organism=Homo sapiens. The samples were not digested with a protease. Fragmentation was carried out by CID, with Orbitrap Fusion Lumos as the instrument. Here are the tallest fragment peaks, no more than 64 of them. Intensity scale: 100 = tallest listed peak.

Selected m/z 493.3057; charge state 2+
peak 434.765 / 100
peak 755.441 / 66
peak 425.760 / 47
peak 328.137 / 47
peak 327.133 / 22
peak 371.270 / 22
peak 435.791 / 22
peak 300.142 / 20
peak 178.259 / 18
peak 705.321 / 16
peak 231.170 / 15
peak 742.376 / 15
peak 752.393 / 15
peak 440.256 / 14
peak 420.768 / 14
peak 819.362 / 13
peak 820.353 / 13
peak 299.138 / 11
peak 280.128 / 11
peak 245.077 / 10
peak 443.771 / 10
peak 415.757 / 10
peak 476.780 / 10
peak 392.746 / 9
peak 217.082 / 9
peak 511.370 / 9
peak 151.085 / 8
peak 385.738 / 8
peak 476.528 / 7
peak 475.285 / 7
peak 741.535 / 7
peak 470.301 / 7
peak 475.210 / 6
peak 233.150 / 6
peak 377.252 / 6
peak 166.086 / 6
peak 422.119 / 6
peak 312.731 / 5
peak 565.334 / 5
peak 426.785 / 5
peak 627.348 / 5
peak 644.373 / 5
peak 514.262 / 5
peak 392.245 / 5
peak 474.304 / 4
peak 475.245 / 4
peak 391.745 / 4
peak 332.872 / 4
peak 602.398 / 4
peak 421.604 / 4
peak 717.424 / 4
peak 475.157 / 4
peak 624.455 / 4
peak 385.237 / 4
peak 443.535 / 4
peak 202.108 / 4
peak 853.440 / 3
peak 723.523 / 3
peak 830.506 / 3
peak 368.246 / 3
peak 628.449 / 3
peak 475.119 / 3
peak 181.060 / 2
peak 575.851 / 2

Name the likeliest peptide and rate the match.
DEIRLKIV
Confidence: 0.99

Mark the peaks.
y2 at 231.170, y5 at 628.449, y6 at 741.535, y6++ at 371.270, y7++ at 435.791, b2 at 245.077, b4 at 514.262, b5 at 627.348, b6 at 755.441, b7++ at 434.765, y7-H2O++ at 426.785, b7-H2O++ at 425.760, a2 at 217.082, int(IRLK) at 511.370

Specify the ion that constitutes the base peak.
The ion observed at m/z 434.765 is b7++. It represents the first 7 residues (DEIRLKI), charge 2+.

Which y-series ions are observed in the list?
y2, y5, y6 and y7.